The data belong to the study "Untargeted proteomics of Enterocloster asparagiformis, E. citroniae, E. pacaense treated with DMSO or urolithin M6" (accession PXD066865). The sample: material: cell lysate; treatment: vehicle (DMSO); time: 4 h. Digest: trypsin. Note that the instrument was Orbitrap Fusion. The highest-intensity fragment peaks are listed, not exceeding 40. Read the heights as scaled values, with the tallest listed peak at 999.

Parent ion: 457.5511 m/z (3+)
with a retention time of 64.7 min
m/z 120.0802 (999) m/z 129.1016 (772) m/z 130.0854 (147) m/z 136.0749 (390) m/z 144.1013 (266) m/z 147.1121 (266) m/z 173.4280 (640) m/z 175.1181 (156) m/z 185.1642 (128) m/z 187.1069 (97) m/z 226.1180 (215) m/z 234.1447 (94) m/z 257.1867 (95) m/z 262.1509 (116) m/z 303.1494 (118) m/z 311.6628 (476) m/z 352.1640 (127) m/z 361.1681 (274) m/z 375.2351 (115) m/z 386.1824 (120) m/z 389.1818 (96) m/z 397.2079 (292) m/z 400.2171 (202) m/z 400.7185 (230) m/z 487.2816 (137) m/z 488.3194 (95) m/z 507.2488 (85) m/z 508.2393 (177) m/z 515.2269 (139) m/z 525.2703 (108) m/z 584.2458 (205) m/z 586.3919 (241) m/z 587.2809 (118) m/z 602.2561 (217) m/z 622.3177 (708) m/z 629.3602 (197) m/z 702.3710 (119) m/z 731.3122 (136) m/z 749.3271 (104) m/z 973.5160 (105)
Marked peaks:
147.1121: y_1 +K
234.1447: y_2 +S
397.2079: y_3 +Y
525.2703: y_4 +Q
622.3177: y_5 +P
311.6628: y_5 2+
386.1824: b_3 +TFH
515.2269: b_4 +E
602.2561: b_5 +S
749.3271: b_6 +F
129.1016: y_1-H2O
130.0854: y_1-NH3
507.2488: y_4-H2O
508.2393: y_4-NH3
303.1494: y_5-NH3 2+
584.2458: b_5-H2O
731.3122: b_6-H2O
226.1180: internal PQ
389.1818: internal PQY
120.0802: immonium F
136.0749: immonium Y
Candidate: TFHESFPQYSK
Conf.: 0.99
Theoretical neutral mass: 1369.6303 Da
Share of listed intensity explained: 63%
Measured neutral mass: 1369.631 Da